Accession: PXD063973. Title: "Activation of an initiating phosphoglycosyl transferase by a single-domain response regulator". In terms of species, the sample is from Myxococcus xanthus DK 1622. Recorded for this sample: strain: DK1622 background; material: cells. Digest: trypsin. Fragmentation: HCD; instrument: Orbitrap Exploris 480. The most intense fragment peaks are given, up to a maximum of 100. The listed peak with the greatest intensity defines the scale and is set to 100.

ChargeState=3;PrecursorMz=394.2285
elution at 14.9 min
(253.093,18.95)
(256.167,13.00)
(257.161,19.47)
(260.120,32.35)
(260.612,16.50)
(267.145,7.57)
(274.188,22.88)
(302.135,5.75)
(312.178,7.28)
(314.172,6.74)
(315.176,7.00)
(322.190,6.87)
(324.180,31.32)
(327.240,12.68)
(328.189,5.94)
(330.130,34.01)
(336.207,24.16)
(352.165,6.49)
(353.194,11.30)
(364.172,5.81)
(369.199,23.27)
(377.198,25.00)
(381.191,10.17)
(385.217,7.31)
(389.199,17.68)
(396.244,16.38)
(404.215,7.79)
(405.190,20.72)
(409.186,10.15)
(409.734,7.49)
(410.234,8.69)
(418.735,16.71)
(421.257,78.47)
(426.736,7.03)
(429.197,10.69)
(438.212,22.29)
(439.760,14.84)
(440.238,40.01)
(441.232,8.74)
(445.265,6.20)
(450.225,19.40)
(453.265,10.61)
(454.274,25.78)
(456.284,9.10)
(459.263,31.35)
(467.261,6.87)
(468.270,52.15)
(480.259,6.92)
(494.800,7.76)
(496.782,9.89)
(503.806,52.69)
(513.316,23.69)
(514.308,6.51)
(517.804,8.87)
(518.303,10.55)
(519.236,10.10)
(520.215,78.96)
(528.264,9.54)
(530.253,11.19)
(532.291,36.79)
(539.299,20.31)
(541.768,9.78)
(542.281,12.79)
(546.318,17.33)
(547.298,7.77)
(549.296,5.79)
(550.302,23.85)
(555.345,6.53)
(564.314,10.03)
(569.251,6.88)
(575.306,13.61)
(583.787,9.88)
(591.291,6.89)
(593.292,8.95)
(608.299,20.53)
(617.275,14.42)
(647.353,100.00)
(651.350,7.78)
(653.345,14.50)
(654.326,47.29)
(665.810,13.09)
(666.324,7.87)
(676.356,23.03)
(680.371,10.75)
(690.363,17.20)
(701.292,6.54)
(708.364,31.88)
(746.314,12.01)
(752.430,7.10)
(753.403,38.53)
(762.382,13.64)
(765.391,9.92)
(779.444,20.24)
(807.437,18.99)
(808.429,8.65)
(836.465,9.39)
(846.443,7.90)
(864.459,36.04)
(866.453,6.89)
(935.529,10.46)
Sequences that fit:
* VKVEVVHSGVGA (60%)
Measured neutral mass: 1179.664 Da
Interpreted peaks:
327.240 b3
396.244 b7^2
439.760 b8^2
456.284 b4
459.263 b9-H2O^2
468.270 b9^2
517.804 b10^2
518.303 b10^2 isotope
546.318 b11^2
555.345 b5
935.529 b9